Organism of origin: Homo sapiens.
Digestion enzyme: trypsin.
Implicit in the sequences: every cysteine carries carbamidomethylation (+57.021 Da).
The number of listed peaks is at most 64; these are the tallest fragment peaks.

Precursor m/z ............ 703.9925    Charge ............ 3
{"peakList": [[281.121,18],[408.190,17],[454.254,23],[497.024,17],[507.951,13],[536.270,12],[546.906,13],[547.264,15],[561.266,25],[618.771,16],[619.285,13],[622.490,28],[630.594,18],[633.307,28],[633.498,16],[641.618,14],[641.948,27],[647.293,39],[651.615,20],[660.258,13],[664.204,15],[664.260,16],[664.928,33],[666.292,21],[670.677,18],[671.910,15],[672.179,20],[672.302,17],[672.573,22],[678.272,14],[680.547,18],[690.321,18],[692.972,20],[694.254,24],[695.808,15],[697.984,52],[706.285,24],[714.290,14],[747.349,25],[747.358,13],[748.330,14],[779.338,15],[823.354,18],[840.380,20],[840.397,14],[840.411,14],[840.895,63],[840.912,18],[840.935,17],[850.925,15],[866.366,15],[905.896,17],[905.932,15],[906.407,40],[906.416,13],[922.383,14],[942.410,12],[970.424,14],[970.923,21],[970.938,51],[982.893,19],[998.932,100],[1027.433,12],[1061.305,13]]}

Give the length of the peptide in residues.
The peptide is 18 residues long.

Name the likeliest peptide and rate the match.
{"LGEMWNNTAADDKQPYEK": "99%"}

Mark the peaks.
y4 536.270
y9++ 547.264
y11++ 633.307
y12++ 690.321
y13++ 747.349
y14++ 840.380
y15++ 905.896
y16++ 970.424
y17++ 998.932
y17+++ 666.292
y5-NH3 647.293
b6-NH3 714.290
b14-NH3++ 779.338
prec-H2O+++ 697.984
y16++ iso1 970.923